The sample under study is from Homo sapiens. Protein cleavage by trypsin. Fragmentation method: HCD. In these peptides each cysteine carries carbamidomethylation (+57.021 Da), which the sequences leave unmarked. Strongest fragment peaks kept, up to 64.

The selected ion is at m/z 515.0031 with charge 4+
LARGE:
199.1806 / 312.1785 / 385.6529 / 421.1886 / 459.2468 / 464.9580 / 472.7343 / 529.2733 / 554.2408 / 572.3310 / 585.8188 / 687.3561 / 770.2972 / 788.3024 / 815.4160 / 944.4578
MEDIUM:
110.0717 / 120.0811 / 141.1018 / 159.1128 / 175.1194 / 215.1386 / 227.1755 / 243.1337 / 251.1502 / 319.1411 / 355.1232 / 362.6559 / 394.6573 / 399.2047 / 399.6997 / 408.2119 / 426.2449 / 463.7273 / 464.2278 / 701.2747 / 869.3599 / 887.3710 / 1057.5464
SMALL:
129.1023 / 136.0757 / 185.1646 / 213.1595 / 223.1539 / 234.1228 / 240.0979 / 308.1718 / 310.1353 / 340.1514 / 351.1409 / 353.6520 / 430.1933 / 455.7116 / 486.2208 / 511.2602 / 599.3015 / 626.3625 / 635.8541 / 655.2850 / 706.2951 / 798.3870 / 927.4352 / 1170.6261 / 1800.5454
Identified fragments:
  175.1194 y1
  312.1785 y2
  459.2468 y3
  572.3310 y4
  687.3561 y5
  815.4160 y6
  408.2119 y6²⁺
  944.4578 y7
  472.7343 y7²⁺
  1057.5464 y8
  529.2733 y8²⁺
  1170.6261 y9
  585.8188 y9²⁺
  251.1502 b2
  308.1718 b3
  554.2408 b5
  701.2747 b6
  351.1409 b6²⁺
  788.3024 b7
  394.6573 b7²⁺
  887.3710 b8
  798.3870 y6-NH3
  399.2047 y6-H2O²⁺
  399.6997 y6-NH3²⁺
  927.4352 y7-NH3
  463.7273 y7-H2O²⁺
  770.2972 b7-H2O
  385.6529 b7-H2O²⁺
  869.3599 b8-H2O
  223.1539 a2
  185.1646 int VL-CO
  199.1806 int LL-CO
  213.1595 int VL
  215.1386 int LE-CO
  227.1755 int LL
  243.1337 int LE
  486.2208 int LEQD
  110.0717 imm. H
  120.0811 imm. F
  464.2278 y7-H2O²⁺ M+1
Top hit: LHGMDM(ox)SVLLEQDIFHR
Confidence in the match: high
Molecular formula: C89H141N25O27S2
Precursor error: -1.8 ppm
Species: Homo sapiens